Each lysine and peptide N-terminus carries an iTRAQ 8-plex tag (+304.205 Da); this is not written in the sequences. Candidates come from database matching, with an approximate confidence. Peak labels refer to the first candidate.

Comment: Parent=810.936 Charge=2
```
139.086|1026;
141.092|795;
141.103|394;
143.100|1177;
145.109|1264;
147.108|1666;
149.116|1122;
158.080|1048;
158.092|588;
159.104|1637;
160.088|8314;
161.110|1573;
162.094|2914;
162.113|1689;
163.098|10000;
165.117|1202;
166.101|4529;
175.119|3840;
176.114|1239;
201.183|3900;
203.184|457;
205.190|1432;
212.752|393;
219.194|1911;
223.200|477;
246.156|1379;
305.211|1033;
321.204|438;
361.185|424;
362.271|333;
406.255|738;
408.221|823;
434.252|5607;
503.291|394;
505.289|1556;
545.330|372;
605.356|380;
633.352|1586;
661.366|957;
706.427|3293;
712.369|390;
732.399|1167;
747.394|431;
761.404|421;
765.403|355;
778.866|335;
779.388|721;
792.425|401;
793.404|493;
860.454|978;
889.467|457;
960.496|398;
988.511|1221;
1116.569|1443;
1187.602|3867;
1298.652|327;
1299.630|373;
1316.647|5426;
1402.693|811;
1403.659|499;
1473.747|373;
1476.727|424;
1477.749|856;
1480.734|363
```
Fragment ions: 175.119 y1+ | 503.291 y4+ | 661.366 y6+ | 732.399 y7+ | 860.454 y8+ | 988.511 y9+ | 1116.569 y10+ | 1187.602 y11+ | 434.252 b1+ | 505.289 b2+ | 633.352 b3+ | 761.404 b4+ | 889.467 b5+ | 960.496 b6+ | 158.092 y1-NH3+ | 1316.647 b10-NH3+ | 406.255 a1+ | 605.356 a3+ | 305.211 cleaved tag
Ranking:
  EAQQQASASQLR	99%
Theoretical neutral mass: 1619.8534 Da
Protein: Transcription factor binding to IGHM enhancer 3b (A0A3Q1HH80)
Position in protein: 23-34
Protein's organism: Acanthochromis polyacanthus

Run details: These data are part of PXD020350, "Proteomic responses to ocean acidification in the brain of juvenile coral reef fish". The analysed material came from Acanthochromis polyacanthus. Conditions of this sample: material: whole brain; time: juvenile, 5 weeks old; extract: protein, tryptic peptides, SCX fractionated; mixed channels: control and elevated CO2 (short-term, long-term, inter-generational) for sensitive and tolerant parental phenotypes. Cleavage enzyme: trypsin. Spectra were acquired on Q Exactive HF.